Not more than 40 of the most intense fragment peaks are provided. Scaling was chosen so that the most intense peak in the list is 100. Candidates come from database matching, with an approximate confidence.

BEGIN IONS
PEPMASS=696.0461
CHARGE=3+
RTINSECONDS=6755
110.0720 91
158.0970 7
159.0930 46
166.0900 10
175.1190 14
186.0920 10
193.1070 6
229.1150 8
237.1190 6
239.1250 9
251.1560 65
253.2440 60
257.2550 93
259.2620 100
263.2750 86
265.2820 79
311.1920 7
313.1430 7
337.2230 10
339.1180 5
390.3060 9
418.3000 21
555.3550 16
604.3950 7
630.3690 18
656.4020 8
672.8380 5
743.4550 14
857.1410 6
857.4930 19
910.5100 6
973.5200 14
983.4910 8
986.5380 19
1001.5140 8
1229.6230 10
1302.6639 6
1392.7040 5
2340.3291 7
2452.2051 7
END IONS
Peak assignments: [(110.07, "immonium H"), (159.09, "immonium W"), (175.12, "y1"), (390.31, "a1"), (418.30, "b1"), (555.36, "b2"), (630.37, "y5"), (656.40, "b3"), (743.46, "y6"), (857.49, "y7"), (973.52, "a6"), (983.49, "b6-18"), (986.54, "y8"), (1001.51, "b6"), (1229.62, "b8"), (1302.66, "y11")]
Interpretation: (tmtpro)-IHTQGC(cam)VENIGVWLR [99%]
Elemental formula: C86[13C]7H149N25[15N]2O25S
Precursor mass error: +2.4 ppm
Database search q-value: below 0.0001
Observed mass: 2085.116 Da

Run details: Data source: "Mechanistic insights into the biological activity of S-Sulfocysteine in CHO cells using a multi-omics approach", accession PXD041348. The sample analysed here came from Cricetulus griseus. The peptides come from proteins digested with trypsin. Acquisition instrument: timsTOF Pro.